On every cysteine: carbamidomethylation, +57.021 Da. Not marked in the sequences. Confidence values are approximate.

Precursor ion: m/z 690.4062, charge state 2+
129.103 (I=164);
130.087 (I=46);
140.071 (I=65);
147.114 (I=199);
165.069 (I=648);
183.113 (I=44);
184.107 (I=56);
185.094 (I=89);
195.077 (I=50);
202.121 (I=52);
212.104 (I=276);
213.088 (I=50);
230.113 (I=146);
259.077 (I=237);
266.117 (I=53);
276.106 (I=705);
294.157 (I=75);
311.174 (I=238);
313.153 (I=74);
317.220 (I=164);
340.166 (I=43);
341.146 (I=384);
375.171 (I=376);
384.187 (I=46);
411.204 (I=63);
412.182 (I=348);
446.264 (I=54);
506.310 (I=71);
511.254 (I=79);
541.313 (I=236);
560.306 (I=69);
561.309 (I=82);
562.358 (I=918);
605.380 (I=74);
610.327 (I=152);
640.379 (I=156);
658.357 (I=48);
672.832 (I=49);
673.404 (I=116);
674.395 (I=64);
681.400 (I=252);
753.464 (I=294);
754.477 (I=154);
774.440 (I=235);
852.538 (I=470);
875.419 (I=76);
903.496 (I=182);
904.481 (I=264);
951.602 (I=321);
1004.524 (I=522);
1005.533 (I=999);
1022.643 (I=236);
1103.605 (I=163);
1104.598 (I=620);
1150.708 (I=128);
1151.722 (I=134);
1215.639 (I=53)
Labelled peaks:
y1 +K 147.114
y5 541.313
y6 +V 640.379
y7 +L 753.464
y8 +V 852.538
y9 +V 951.602
y10 +A 1022.643
y12 +GA 1150.708
b2 +QT 230.113
y1-H2O 129.103
y1-NH3 130.087
b2-H2O 212.104
b2-NH3 213.088
b4-H2O 340.166
b4-NH3 341.146
b5-H2O 411.204
b5-NH3 412.182
b6-NH3 511.254
b7-NH3 610.327
a2 202.121
precursor-H2O²⁺ 681.400
internal VGH 294.157
Likeliest peptide: QTGAAVVLVGHVTK - 0.99
Formula: C61H106N18O18
Error: +3.3 ppm
Intensity explained: 35%
Bond coverage: 8 of 13
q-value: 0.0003
Species: Brucella abortus
Stretches of unproven order: Q1-T2, G3-A4, G10-T13
Probable co-eluting peptide: M(+15.99)QVTETLNEGLK/2 at m/z 689.85, with y3 317.220, b3 375.171, y4 446.264, y5 560.306, y7 774.440, y10 1103.605

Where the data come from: The origin of the sample is Brucella abortus. The sample: strain: 104-M; material: cells. Protease: trypsin. Note that the instrument was Q Exactive.